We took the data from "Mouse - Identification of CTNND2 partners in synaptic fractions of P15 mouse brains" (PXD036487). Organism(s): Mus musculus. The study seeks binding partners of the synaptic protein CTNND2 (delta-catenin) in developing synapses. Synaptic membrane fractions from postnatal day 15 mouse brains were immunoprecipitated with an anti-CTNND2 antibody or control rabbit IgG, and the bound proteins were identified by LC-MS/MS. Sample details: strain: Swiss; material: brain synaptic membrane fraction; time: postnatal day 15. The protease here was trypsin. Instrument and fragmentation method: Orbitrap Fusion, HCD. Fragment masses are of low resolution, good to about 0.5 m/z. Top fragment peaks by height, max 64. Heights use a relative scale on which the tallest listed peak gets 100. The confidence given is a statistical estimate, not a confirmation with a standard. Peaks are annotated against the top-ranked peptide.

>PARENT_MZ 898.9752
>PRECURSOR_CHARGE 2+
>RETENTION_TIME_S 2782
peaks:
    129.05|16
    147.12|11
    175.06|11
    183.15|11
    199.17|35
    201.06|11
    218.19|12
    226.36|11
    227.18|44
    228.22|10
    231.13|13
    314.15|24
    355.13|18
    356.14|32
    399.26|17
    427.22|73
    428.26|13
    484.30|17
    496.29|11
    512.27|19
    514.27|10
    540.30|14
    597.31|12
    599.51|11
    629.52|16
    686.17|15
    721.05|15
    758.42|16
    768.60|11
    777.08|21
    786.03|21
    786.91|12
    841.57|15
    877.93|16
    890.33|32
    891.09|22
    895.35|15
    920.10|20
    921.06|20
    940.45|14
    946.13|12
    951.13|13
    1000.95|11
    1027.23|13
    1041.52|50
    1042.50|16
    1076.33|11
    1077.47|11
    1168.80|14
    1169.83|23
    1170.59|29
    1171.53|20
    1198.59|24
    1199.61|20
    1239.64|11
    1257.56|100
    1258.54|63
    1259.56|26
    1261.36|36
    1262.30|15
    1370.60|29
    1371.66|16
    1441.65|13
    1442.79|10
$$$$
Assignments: y1-H2O at 129.05 | y1 at 147.12 | a2 at 199.17 | y2-NH3 at 201.06 | y2 at 218.19 | b2 at 227.18 | y3 at 355.13 | b3 at 356.14 | a4 at 399.26 | b4 at 427.22 | b4 isotope at 428.26 | y4 at 484.30 | a5 at 512.27 | b5 at 540.30 | y5 at 597.31 | y11 2+ at 629.52 | y14 2+ at 786.03 | p-H2O 2+ at 890.33 | y8 at 940.45 | y9 at 1041.52 | y9 isotope at 1042.50 | y10 at 1170.59 | y10 isotope at 1171.53 | y11 at 1257.56 | y11 isotope at 1258.54 | y12 at 1370.60 | y12 isotope at 1371.66 | y13 at 1441.65
Interpretation: LLEAISETNTQLEHAK
P(correct): 0.99
Could also be: n/a
Mods: none
Monoisotopic mass: 1795.9316 Da
Precursor mass error: +2.4 ppm
Intensity explained: 58%
Bonds covered: 12 of 15
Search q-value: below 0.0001
Protein's organism: Mus musculus
Residues whose order the peaks leave open: N9-Q11